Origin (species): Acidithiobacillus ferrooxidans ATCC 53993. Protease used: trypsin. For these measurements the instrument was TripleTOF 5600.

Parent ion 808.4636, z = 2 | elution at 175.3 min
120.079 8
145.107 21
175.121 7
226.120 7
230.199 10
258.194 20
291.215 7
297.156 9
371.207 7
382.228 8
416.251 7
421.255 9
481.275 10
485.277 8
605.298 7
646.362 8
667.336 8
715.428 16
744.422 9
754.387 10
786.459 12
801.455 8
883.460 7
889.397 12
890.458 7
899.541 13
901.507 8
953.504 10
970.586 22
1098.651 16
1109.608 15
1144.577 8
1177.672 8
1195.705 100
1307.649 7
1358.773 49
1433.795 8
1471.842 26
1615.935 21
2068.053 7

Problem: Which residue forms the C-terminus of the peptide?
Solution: Arginine, i.e. R.

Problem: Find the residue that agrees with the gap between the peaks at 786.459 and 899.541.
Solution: Here the gap is 113.082, a match for leucine or isoleucine (L/I) with its residue mass of 113.084.

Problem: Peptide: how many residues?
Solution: 13 residues in total.

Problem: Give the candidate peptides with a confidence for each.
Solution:
- (+144.10)-IYPQALAWLLAGR, 99%

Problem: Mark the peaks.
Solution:
1195.71	y11
1358.77	y12
970.59	y9
258.19	b1
1098.65	y10
715.43	y6
899.54	y8
786.46	y7
230.20	a1
421.26	b2
297.16	internal PQA
646.36	b4
175.12	y1
371.21	internal LAW
226.12	internal PQ